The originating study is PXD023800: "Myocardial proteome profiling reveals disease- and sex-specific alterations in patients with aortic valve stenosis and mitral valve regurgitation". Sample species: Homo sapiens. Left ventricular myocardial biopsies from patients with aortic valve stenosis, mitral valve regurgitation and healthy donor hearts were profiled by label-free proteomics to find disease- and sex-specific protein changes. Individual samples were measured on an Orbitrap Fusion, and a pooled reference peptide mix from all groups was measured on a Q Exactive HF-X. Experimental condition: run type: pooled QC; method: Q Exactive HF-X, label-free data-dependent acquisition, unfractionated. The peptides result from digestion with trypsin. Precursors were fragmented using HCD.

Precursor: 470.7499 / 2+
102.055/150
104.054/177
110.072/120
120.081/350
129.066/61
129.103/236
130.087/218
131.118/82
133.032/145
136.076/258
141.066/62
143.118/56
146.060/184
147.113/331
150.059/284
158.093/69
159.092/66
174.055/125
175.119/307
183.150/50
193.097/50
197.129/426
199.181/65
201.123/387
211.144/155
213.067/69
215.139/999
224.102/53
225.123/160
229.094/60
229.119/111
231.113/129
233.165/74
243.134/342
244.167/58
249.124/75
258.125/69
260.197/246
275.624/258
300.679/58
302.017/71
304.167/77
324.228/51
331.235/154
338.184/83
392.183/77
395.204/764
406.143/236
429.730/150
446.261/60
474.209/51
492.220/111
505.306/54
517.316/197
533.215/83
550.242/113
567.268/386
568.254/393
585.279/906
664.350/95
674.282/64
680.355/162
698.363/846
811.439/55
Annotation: 175.119: y1, 338.184: y2, 395.204: y3, 585.279: y4, 698.363: y5, 811.439: y6, 243.134: b2, 158.093: y1-NH3, 567.268: y4-H2O, 568.254: y4-NH3, 225.123: b2-H2O, 102.055: a1, 215.139: a2, 304.167: LW(kyn) internal, 136.076: immonium Y, 159.092: immonium W
Proposed peptide: ELLW(kyn)GYR
Conf.: 0.85
Alternative assignments: anything else - 0.15
Calculated monoisotopic mass: 939.4814 Da
Precursor mass error: +4.1 ppm
Intensity explained: 47%
Cleavages seen: 6 of 6
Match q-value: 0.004
Precursor neutral mass: 939.485 Da